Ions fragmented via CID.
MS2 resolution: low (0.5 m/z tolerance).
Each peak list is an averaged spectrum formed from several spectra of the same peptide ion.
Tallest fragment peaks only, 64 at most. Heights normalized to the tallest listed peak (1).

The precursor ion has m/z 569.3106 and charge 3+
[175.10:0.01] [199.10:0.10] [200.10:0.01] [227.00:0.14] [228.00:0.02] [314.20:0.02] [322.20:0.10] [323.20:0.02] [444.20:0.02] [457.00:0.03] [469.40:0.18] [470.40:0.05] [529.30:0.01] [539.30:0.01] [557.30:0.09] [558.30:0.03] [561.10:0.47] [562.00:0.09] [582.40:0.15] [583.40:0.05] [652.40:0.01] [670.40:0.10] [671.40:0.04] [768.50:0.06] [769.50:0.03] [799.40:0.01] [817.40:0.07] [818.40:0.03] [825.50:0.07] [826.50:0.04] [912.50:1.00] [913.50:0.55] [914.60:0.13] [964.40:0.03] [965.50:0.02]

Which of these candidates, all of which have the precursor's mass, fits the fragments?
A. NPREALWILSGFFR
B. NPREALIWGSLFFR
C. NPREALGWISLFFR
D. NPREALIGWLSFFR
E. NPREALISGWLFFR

E - NPREALISGWLFFR.

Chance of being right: 99%
Labelled peaks: 322.20 y2 | 457.00 y7^2 | 469.40 y3 | 470.40 y3 iso1 | 561.10 y9-H2O^2 | 582.40 y4 | 583.40 y4 iso1 | 768.50 y5 | 769.50 y5 iso1 | 825.50 y6 | 826.50 y6 iso1 | 912.50 y7 | 913.50 y7 iso1